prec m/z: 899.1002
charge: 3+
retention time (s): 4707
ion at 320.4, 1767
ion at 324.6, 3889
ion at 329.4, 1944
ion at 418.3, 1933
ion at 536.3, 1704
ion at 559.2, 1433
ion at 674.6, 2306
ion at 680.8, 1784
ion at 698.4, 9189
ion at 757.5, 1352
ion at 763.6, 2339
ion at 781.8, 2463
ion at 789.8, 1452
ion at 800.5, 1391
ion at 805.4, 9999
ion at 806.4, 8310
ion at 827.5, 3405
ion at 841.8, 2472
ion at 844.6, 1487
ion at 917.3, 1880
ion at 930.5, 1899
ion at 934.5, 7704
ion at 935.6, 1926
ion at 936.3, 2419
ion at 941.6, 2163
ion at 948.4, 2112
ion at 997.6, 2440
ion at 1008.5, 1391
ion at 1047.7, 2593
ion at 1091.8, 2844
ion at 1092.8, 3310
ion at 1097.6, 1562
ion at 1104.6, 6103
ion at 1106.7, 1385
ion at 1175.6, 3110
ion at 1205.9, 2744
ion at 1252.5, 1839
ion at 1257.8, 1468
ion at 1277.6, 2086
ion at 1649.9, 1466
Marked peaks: 805.4: y6, 934.5: y7 +E, 1047.7: y8 +L, 1104.6: y9 +G, 1175.6: y10 +A, 1008.5: y18^2, 418.3: b1 +[iTRAQ8plex]-L, 1091.8: b6, 1205.9: b8 +GG, 559.2: y4-18, 763.6: b4-18, 1252.5: b20-18^2, 935.6: y7 iso1
Sequence: [iTRAQ8plex]-LYVTYFGGDEAAGLEP[Oxidation]DLEC[Carbamidomethyl]R (70%)

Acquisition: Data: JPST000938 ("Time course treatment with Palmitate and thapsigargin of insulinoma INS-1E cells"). The sample analysed here came from Rattus rattus. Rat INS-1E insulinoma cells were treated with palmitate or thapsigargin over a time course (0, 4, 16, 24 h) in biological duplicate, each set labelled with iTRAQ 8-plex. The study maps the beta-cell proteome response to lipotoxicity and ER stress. Experimental condition: material: INS-1E insulinoma cells; strain: INS-1E. Proteins were subjected to digestion with trypsin. Tandem mass spectra were obtained on LTQ Orbitrap Velos by means of CID fragmentation. Fragment masses are of low resolution, good to about 0.5 m/z.